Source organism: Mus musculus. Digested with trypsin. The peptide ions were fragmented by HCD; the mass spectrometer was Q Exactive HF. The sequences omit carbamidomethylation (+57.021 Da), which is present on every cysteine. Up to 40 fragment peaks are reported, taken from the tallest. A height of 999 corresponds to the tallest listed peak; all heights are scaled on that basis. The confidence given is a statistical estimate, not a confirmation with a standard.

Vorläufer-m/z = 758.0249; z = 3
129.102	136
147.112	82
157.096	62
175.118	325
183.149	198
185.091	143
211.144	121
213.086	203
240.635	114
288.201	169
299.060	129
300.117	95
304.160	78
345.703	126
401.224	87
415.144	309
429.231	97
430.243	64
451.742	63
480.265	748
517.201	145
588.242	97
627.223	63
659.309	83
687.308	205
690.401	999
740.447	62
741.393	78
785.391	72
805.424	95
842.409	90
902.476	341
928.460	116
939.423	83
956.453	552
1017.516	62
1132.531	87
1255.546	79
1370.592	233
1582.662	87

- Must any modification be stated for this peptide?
  No reportable modification.

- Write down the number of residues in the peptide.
  A total of 21 residues.

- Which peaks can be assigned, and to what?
  175.118: y_1 +R, 480.265: y_4 +PAH, 240.635: y_4(2+), 690.401: y_6 +PL, 345.703: y_6(2+), 805.424: y_7 +D, 902.476: y_8 +P, 451.742: y_8(2+), 1017.516: y_9 +D, 1132.531: y_10 +D, 401.224: b_3 +PFR, 785.391: b_7, 842.409: b_8 +G, 956.453: b_9 +N, 1255.546: b_12 +PSD, 1370.592: b_13 +D, 1582.662: b_15 +PD, 939.423: b_9-NH3, 928.460: a_9, 157.096: int PS-CO, 183.149: int PL-CO, 185.091: int PS, 211.144: int PL, 213.086: int DP, 300.117: int PSD, 415.144: int PSDD, 627.223: int PSDDPD

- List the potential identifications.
  PFRPASEGNPSDDPDPLPAHR (99%)